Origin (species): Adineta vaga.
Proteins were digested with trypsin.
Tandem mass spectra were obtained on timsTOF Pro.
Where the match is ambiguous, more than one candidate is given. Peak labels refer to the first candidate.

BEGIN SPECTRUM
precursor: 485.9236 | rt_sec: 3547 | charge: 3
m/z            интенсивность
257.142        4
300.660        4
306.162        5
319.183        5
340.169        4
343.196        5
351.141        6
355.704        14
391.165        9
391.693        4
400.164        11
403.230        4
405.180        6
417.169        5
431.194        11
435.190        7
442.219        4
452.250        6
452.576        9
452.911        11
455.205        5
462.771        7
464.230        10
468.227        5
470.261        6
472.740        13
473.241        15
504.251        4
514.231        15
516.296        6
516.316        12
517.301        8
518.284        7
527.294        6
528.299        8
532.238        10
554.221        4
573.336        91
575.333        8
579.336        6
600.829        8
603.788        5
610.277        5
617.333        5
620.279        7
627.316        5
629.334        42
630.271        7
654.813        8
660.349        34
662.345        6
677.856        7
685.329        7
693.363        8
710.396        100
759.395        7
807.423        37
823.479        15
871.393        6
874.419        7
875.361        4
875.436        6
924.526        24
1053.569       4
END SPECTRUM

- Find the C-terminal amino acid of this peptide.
  It is arginine (R).

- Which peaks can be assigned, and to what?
  y6++ at 355.704 | y3 at 403.230 | PGFE internal at 431.194 | GFET internal at 435.190 | b8++ at 442.219 | y8++ at 462.771 | b5-H2O at 514.231 | y4 at 516.316 | y9-H2O++ at 518.284 | y9++ at 527.294 | b5 at 532.238 | y5 at 573.336 | y10++ at 600.829 | y11++ at 629.334 | y12++ at 677.856 | y6-NH3 at 693.363 | y6 at 710.396 | y7 at 823.479 | y8 at 924.526 | y9 at 1053.569

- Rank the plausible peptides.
  TPGFETIHGLLDR
How sure: secure, 99%

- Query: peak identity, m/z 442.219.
  The peak at m/z 442.219 is assigned to b8++, which represents the first 8 residues (TPGFETIH), charge 2+.

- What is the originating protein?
  Phenylalanine--tRNA ligase beta subunit (JYZ213_LOCUS12280, A0A814BUM4, Adineta steineri), residues 490 to 502; number of other genes with the same peptide: 5.

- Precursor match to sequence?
  Using the theoretical m/z of 485.9245, one obtains an error of -1.9 ppm.

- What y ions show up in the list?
  y3, y4, y5, y6, y7, y8, y9, y10, y11 and y12.